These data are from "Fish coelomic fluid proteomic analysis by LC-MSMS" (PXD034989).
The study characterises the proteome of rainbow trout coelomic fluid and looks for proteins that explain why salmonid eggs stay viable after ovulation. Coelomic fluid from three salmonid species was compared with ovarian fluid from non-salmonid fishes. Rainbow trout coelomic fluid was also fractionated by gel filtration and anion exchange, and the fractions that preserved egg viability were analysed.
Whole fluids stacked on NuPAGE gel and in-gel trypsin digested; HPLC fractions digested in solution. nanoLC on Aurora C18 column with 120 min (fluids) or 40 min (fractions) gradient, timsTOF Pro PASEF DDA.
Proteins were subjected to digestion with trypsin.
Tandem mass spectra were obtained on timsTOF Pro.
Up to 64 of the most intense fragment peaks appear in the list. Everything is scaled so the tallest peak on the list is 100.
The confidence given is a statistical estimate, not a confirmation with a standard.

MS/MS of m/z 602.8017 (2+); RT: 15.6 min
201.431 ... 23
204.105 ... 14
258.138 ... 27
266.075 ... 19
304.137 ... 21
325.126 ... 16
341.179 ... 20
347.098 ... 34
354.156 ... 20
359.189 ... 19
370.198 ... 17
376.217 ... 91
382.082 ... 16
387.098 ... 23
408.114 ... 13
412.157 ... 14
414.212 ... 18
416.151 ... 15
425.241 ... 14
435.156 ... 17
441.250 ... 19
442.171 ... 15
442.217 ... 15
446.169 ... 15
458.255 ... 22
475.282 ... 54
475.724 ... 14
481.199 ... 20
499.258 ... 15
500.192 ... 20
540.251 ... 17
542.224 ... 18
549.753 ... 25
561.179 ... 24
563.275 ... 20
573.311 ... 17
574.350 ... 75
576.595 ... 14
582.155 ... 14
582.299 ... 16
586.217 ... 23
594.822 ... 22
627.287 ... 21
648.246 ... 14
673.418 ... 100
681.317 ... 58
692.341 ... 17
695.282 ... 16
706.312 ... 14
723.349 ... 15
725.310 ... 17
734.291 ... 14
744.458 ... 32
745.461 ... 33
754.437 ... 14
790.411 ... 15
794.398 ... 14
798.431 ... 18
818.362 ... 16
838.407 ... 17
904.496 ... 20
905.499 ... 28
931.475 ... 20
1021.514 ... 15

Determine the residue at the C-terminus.
That is lysine (K).

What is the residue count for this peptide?
Number of residues: 11.

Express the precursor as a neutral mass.
A neutral mass of 1203.589 Da follows from (m/z − 1.00728) × 2.

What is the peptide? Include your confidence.
GQDC(cam)AVVVTQK
Estimated confidence: 0.99
Other candidates: none close

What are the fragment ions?
258.14,y2-17
347.10,int DC(cam)A
359.19,y3-17
376.22,y3
446.17,int DC(cam)AV
458.26,y4-17
475.28,y4
574.35,y5
673.42,y6
744.46,y7
904.50,y8